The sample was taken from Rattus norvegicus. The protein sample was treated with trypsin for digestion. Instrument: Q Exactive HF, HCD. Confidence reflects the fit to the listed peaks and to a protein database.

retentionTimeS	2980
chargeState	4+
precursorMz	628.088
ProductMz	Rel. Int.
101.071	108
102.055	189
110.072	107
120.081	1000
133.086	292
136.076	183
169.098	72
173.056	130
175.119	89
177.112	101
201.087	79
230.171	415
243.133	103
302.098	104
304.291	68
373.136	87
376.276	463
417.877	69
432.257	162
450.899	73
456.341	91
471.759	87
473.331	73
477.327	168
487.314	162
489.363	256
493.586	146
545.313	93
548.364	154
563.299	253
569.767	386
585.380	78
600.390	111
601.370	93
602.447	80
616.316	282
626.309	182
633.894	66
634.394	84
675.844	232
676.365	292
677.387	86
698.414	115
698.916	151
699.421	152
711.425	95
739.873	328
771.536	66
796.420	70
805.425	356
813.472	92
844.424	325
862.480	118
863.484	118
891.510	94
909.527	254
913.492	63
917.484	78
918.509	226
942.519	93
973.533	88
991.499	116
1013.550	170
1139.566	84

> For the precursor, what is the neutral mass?
The calculation (m/z − 1.00728) × 4 returns 2508.323 Da.

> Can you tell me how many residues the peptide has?
It has 19 residues.

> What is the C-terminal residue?
R = arginine.

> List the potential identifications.
  (+229.16)-DRNEPC(+57.02)HIVQILEIMSAVR [0.99]

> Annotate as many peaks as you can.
{"cleaved tag": 230.171, "b7++": 569.767, "y7+": 805.425, "b10++": 739.873, "y5+": 563.299, "b9++": 675.844, "y8+": 918.509, "Imm-E": 102.055, "b8++": 626.309, "y4+": 432.257, "b10+++": 493.586, "Imm-Q": 101.071, "Imm-H": 110.072, "y1+": 175.119, "b13++": 917.484, "b9+++": 450.899, "b11++": 796.420, "b8+++": 417.877}
Further peaks fit a co-eluting peptide: (+229.16)-GVDDLDFFIGDEAIEK(+229.16)PTYATK(+229.16)/5 at m/z 627.14, with y1+ 376.276, y2+ 477.327, y3+ 548.364, b4+ 616.316, y4+ 711.425, b6+ 844.424, y6+ 909.527, b7+ 991.499